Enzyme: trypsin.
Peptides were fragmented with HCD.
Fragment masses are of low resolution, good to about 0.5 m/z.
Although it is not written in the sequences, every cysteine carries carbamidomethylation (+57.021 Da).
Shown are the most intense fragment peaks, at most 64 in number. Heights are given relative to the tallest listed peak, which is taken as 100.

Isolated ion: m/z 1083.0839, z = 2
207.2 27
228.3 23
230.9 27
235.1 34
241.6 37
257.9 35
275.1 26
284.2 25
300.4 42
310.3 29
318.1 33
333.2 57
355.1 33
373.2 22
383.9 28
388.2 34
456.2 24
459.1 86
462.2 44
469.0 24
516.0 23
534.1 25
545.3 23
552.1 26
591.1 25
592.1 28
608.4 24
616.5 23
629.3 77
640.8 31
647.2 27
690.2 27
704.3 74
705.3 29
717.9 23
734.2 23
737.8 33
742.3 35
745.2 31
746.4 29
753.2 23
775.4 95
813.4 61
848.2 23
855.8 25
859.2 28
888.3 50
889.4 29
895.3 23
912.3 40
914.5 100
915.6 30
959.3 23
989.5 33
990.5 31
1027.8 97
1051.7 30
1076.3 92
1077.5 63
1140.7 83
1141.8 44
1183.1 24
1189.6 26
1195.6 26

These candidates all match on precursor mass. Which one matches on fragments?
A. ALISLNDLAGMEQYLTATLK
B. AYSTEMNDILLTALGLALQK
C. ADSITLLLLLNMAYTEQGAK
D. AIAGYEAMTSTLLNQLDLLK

Candidate B: AYSTEMNDILLTALGLALQK.

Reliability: almost certain
Assignments:
275.1 → y2
388.2 → y3
459.1 → y4
629.3 → y6
813.4 → y8
914.5 → y9
1027.8 → y10
1140.7 → y11
235.1 → b2
552.1 → b5
912.3 → b8
534.1 → b5-H2O
895.3 → b8-NH3
207.2 → a2
742.3 → y7 or y14(2+)
915.6 → y9 iso1
1141.8 → y11 iso1